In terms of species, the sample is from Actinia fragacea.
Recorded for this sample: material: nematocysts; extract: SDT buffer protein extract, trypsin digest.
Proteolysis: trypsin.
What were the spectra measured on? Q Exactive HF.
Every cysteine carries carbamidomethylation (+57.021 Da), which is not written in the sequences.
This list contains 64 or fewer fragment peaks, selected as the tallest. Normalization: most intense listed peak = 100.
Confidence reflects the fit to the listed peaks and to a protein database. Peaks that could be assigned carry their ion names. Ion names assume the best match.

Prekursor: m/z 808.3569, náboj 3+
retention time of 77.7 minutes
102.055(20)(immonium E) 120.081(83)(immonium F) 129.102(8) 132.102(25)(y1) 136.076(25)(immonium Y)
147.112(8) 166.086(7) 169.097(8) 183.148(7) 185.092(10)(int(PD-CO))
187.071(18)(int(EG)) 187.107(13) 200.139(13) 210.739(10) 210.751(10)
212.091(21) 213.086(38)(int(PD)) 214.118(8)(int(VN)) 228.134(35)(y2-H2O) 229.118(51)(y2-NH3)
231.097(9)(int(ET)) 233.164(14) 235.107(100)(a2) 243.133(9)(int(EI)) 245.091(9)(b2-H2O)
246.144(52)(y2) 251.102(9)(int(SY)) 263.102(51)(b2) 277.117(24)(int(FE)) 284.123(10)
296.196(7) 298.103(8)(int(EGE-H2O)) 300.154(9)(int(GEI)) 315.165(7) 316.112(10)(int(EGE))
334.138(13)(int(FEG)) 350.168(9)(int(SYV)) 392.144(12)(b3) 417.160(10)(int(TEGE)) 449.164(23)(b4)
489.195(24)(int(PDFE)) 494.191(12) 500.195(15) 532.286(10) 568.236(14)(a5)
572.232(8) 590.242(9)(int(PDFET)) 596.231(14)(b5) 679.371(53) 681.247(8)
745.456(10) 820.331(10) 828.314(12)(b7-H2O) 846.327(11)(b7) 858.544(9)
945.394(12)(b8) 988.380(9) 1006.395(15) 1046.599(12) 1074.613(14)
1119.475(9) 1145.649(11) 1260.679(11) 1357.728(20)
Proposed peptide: DFEGFSYVNPDFETTEGEINL (highly likely, 90%)
Molecular formula: C109H151N23O40; Theoretical neutral mass: 2422.0489 Da; Error: +0.0 ppm; Share of listed intensity explained: 67%; Precursor neutral mass: 2422.049 Da